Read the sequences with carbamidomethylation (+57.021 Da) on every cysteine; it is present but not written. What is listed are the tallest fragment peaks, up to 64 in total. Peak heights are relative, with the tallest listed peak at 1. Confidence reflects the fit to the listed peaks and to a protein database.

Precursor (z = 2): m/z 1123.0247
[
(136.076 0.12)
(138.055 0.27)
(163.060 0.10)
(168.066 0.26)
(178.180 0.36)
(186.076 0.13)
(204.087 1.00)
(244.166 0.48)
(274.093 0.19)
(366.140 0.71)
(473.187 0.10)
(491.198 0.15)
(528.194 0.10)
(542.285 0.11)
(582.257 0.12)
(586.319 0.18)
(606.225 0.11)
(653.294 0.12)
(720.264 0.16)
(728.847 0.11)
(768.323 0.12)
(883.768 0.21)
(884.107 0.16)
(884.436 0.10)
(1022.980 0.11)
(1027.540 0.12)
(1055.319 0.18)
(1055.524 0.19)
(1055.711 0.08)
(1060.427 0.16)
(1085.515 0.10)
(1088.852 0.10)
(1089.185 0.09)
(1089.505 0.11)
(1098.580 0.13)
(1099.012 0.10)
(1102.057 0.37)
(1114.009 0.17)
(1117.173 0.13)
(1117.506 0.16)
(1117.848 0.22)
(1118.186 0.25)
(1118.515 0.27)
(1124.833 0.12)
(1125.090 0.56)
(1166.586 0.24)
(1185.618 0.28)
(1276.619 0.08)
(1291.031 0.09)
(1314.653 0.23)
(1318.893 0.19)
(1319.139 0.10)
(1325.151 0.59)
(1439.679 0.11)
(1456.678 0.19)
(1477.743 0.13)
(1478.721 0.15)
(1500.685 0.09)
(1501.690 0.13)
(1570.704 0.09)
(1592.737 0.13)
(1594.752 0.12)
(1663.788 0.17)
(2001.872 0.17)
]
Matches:
1) AEYFAADYESAEQALNEVPK (almost certain)
PTMs: none | Elemental formula: C100H145N23O36 | Precursor error: +5.6 ppm | Intensity explained: 23% | Bonds covered: 10 of 19 | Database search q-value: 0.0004 | Residues whose order the peaks leave open: A1-E2, Y3-A5, E12-L15, N16-V18, P19-K20
Fragment annotation:
[
(136.076 0.12) "Y immonium"
(138.055 0.27) "?"
(163.060 0.10) "?"
(168.066 0.26) "?"
(178.180 0.36) "?"
(186.076 0.13) "?"
(204.087 1.00) "?"
(244.166 0.48) "y2"
(274.093 0.19) "?"
(366.140 0.71) "?"
(473.187 0.10) "?"
(491.198 0.15) "?"
(528.194 0.10) "?"
(542.285 0.11) "?"
(582.257 0.12) "b5"
(586.319 0.18) "y5"
(606.225 0.11) "?"
(653.294 0.12) "b6"
(720.264 0.16) "?"
(728.847 0.11) "?"
(768.323 0.12) "b7"
(883.768 0.21) "?"
(884.107 0.16) "?"
(884.436 0.10) "?"
(1022.980 0.11) "y18^2"
(1027.540 0.12) "y9"
(1055.319 0.18) "?"
(1055.524 0.19) "?"
(1055.711 0.08) "?"
(1060.427 0.16) "b9"
(1085.515 0.10) "?"
(1088.852 0.10) "?"
(1089.185 0.09) "?"
(1089.505 0.11) "?"
(1098.580 0.13) "y10"
(1099.012 0.10) "?"
(1102.057 0.37) "?"
(1114.009 0.17) "prec-H2O^2"
(1117.173 0.13) "?"
(1117.506 0.16) "?"
(1117.848 0.22) "?"
(1118.186 0.25) "?"
(1118.515 0.27) "?"
(1124.833 0.12) "?"
(1125.090 0.56) "?"
(1166.586 0.24) "?"
(1185.618 0.28) "y11"
(1276.619 0.08) "?"
(1291.031 0.09) "?"
(1314.653 0.23) "y12"
(1318.893 0.19) "?"
(1319.139 0.10) "?"
(1325.151 0.59) "?"
(1439.679 0.11) "?"
(1456.678 0.19) "?"
(1477.743 0.13) "?"
(1478.721 0.15) "?"
(1500.685 0.09) "?"
(1501.690 0.13) "?"
(1570.704 0.09) "?"
(1592.737 0.13) "y14"
(1594.752 0.12) "?"
(1663.788 0.17) "y15"
(2001.872 0.17) "b18"
]

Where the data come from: The peptides result from digestion with trypsin. Data were collected with HCD fragmentation on Orbitrap Fusion Lumos.